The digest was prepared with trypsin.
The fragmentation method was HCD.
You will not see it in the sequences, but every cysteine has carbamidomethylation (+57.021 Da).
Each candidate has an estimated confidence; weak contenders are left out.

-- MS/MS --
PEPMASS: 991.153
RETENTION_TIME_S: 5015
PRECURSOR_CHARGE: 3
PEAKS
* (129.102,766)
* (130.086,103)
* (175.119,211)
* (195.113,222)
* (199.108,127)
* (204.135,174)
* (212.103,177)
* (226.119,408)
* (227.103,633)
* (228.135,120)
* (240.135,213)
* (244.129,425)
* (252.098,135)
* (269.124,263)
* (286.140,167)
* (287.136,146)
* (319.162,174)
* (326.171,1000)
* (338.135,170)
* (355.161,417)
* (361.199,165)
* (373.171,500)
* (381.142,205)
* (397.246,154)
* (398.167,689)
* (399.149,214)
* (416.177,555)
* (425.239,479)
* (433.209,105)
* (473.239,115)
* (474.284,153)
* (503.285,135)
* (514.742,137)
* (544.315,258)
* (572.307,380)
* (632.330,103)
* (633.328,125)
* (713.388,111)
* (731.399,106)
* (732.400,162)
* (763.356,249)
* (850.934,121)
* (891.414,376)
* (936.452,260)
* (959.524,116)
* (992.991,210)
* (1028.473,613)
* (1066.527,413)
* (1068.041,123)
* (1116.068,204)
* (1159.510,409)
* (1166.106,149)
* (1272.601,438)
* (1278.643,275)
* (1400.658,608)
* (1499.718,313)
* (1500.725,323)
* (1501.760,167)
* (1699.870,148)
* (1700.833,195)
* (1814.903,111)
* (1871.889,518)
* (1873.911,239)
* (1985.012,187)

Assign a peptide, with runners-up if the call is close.
(carb)-DKEPEVVFIGDSLVQLMHQCEIWR [99%]

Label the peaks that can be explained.
175.119 -> y1, 199.108 -> int. EP-CO, 227.103 -> int. EP, 228.135 -> int. VQ, 269.124 -> b2-H2O, 286.140 -> int. IGD, 287.136 -> b2, 326.171 -> int. PEV, 361.199 -> y2, 373.171 -> y5-H2O^2+, 398.167 -> b3-H2O, 399.149 -> b3-NH3, 416.177 -> b3, 425.239 -> int. PEVV, 433.209 -> int. FIGD, 474.284 -> y3, 514.742 -> y7^2+, 572.307 -> int. PEVVF, 763.356 -> y5, 891.414 -> y6, 936.452 -> y15^2+, 992.991 -> y16^2+, 1028.473 -> y7, 1066.527 -> y17^2+, 1116.068 -> y18^2+, 1159.510 -> y8, 1272.601 -> b11, 1278.643 -> y21^2+, 1400.658 -> y10, 1499.718 -> y11, 1500.725 -> y11 iso1, 1699.870 -> b15, 1871.889 -> y15

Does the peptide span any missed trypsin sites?
1 missed: after K2.

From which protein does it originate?
Platelet-activating factor acetylhydrolase IB subunit alpha1 (PAFAH1B3, Q15102), residues 36 to 59.

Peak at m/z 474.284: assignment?
That peak, m/z 474.284, is y3: the last 3 residues (IWR), charge 1+.